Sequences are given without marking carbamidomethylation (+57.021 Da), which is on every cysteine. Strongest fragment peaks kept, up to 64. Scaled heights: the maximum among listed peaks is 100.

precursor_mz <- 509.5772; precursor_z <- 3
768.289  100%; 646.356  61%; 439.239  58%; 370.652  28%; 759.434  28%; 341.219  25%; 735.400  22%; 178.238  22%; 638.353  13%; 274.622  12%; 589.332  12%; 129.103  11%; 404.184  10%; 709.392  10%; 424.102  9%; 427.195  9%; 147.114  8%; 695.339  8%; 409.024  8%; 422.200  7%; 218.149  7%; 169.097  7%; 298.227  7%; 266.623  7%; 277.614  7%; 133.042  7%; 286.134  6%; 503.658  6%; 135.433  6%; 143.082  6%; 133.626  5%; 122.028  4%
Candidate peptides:
1. HFHCGEIGSGQVAK: almost certain, 99%
Chemical formula: C65H99N21O20S; Error: +0.1 ppm; Backbone bonds with an ion: 7 of 13; Taxon: Trichoplusia ni; Neutral mass: 1525.710 Da; Residues whose order the peaks leave open: F2-H3, C4-E6, S9-V12
Annotated peaks:
m/z 147.114: y1
m/z 218.149: y2
m/z 589.332: y6
m/z 646.356: y7
m/z 759.434: y8
m/z 695.339: y13++
m/z 422.200: b3
m/z 768.289: b6
m/z 129.103: y1-H2O
m/z 404.184: b3-H2O
m/z 133.042: imm(C(cam))

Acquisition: Species listed for the study: Spodoptera frugiperda and Trichoplusia ni. Enzyme used for proteolysis: trypsin. Note that fragments of known charge are reported as if singly charged.